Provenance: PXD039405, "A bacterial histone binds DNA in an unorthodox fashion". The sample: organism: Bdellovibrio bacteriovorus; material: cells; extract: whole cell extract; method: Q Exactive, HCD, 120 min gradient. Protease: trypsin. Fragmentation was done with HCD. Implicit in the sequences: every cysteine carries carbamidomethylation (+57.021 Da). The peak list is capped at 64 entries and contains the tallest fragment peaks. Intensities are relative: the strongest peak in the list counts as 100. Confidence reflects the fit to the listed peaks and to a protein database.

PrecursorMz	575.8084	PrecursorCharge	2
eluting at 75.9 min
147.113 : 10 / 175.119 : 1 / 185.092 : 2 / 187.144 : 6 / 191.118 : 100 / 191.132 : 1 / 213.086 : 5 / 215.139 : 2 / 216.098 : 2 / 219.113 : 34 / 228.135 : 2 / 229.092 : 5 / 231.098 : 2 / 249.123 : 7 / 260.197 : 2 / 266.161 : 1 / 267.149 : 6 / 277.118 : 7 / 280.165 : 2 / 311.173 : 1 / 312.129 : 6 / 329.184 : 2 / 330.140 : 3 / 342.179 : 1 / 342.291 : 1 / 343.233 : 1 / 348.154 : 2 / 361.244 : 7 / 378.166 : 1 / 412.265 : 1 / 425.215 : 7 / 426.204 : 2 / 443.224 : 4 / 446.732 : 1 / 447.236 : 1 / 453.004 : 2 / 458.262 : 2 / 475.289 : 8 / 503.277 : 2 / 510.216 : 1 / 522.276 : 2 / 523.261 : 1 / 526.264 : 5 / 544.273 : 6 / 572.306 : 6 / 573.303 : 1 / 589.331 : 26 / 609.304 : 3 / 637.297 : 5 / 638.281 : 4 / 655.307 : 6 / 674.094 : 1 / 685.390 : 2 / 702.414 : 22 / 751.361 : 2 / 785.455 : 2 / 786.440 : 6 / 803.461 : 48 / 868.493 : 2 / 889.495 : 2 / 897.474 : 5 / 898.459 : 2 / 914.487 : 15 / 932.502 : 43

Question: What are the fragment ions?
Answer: 147.113 -> y1 | 187.144 -> int TL-28 | 191.118 -> a2 | 213.086 -> int ET-18 | 215.139 -> int TL | 216.098 -> int NT | 219.113 -> b2 | 228.135 -> int LN | 229.092 -> int NN | 231.098 -> int ET | 249.123 -> int FE-28 | 260.197 -> y2 | 277.118 -> int FE | 311.173 -> int TLN-18 | 312.129 -> int NNT-18 | 329.184 -> int TLN | 330.140 -> int NNT | 342.179 -> int LNN | 343.233 -> y3-18 | 348.154 -> b3 | 361.244 -> y3 | 378.166 -> int FET | 443.224 -> int TLNN | 458.262 -> y4-17 | 475.289 -> y4 | 544.273 -> b5-18 | 572.306 -> y5-17 | 589.331 -> y5 | 685.390 -> y6-17 | 702.414 -> y6 | 785.455 -> y7-18 | 786.440 -> y7-17 | 803.461 -> y7 | 914.487 -> y8-18 | 932.502 -> y8

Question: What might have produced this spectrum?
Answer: AFETLNNTIK
Est. probability: 0.99

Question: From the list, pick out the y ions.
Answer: y1, y2, y3, y4, y5, y6, y7 and y8.

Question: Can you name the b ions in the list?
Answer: b2 and b3.

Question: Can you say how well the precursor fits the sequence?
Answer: The calculated m/z is 575.8088, so the error is -0.6 ppm.